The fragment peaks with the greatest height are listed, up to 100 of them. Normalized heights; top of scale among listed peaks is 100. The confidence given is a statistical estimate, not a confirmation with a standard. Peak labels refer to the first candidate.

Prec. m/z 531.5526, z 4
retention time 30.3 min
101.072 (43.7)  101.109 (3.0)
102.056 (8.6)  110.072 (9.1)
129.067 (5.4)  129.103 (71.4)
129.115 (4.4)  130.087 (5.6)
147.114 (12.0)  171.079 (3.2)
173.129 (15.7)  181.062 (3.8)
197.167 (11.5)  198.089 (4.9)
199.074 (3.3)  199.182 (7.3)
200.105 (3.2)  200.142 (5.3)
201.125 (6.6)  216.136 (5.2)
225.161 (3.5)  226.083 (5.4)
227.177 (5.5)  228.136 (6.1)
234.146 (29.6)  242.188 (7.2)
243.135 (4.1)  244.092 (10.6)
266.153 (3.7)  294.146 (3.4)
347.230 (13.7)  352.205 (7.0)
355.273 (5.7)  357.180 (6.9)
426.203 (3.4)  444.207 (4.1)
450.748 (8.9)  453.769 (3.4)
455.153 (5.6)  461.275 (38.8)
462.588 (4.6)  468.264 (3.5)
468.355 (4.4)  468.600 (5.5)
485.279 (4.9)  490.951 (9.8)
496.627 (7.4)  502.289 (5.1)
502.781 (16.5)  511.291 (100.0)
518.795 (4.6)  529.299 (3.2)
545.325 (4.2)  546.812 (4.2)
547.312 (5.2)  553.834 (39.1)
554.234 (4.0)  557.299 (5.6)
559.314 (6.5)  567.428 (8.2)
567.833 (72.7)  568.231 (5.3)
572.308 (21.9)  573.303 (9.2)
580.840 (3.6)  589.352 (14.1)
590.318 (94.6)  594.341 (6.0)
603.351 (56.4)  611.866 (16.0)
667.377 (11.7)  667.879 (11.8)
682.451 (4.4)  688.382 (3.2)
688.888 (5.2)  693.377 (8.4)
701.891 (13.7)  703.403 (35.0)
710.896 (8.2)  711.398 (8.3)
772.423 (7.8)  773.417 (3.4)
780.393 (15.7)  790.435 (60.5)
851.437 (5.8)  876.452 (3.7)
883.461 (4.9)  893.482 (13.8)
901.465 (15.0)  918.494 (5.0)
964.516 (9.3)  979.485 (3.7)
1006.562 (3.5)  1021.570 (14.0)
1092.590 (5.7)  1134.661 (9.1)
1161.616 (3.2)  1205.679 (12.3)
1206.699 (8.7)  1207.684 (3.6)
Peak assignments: y1 (147.114) | y2 (234.146) | y3 (347.230) | y4 (461.275) | y5 (590.318) | y6 (703.403) | y6^2 (352.205) | y7 (790.435) | y8 (918.494) | b2 (242.188) | b3 (355.273) | b4 (468.355) | b5 (567.428) | b6 (682.451) | b9 (1021.570) | b9^2 (511.291) | b10 (1134.661) | b10^2 (567.833) | b11^2 (603.351) | b12^2 (667.377) | b13^2 (710.896) | y1-H2O (129.103) | y1-NH3 (130.087) | y2-H2O (216.136) | y5-H2O (572.308) | y7-H2O (772.423) | y7-NH3 (773.417) | y8-NH3 (901.465) | y8-H2O^2 (450.748) | y16-NH3^2 (876.452) | b2-NH3 (225.161) | b9-H2O^2 (502.289) | b9-NH3^2 (502.781) | b10-NH3^2 (559.314) | b11-H2O^2 (594.341) | b13-H2O^2 (701.891) | a1 (101.109) | internal-SL-CO (173.129) | internal-II-CO (199.182) | internal-AQ (200.105) | internal-NL-CO (200.142) | internal-SL (201.125) | internal-EN-H2O (226.083) | internal-II (227.177) | internal-NL (228.136) | internal-LE (243.135) | internal-EN (244.092) | internal-LEN (357.180) | internal-DHSD (455.153) | immonium Q (101.072) | immonium E (102.056) | immonium H (110.072) | b12^2+i (667.879) | b13^2+i (711.398)
Ranking: {"KIILVDHSDLAQSLENLSK": "99%"}
Mods: none
Chemical formula: C93H159N25O31
Monoisotopic mass: 2122.1634 Da
Matched intensity: 75%
Precursor neutral mass: 2122.181 Da

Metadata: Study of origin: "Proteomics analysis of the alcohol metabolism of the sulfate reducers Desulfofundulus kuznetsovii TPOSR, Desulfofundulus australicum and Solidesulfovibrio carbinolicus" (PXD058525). For digestion, trypsin was used. Peptides were fragmented with HCD and the spectra were recorded on Orbitrap Exploris 480.